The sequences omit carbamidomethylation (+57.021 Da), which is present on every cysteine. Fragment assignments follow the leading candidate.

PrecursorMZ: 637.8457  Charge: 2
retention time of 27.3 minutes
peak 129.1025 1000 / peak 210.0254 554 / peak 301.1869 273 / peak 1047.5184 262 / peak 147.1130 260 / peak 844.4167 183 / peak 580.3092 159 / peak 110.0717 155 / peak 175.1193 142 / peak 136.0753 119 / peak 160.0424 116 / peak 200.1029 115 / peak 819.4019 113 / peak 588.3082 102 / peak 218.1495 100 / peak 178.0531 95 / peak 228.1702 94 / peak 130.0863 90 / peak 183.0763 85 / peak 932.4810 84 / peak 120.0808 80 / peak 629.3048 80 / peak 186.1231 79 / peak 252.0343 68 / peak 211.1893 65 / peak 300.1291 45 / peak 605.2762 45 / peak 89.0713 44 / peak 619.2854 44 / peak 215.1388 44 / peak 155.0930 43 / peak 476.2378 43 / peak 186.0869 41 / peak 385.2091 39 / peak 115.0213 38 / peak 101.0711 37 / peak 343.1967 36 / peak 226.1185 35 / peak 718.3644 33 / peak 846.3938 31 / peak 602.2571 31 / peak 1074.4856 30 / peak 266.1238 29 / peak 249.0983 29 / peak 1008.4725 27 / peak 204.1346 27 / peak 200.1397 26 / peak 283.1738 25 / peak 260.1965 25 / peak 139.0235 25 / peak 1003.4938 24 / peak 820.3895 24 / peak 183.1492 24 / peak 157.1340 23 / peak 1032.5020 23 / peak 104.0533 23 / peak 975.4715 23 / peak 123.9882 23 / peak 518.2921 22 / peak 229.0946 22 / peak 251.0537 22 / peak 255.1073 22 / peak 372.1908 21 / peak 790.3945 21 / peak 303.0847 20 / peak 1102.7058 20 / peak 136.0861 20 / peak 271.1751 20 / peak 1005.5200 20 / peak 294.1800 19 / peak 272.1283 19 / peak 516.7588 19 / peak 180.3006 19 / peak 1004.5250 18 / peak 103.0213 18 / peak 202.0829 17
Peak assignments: 147.11 [y(1)], 218.15 [y(2)], 476.24 [y(4)], 605.28 [y(5)], 718.36 [y(6)], 819.40 [y(7)], 932.48 [y(8)], 1047.52 [y(9)], 588.31 [y(10) 2+], 228.17 [b(2)], 343.20 [b(3)], 129.10 [y(1)-H2O], 130.09 [y(1)-NH3], 200.14 [y(2)-H2O]
First choice: VKDLTLEEEAK
Chance of being right: 99%
Mass error: +0.2 ppm | Backbone bonds with an ion: 9 of 10 | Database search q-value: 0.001 | Measured neutral mass: 1273.677 Da | Residues the ladder does not order: none

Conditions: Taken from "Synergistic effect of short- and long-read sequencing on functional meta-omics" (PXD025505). Sample details: organism: human gut metagenome; material: feces; clinical group: healthy; extract: protein fraction from sequential DNA/RNA/protein extraction, in-gel tryptic digest. Cleavage enzyme: trypsin. Instrument of acquisition: Q Exactive HF.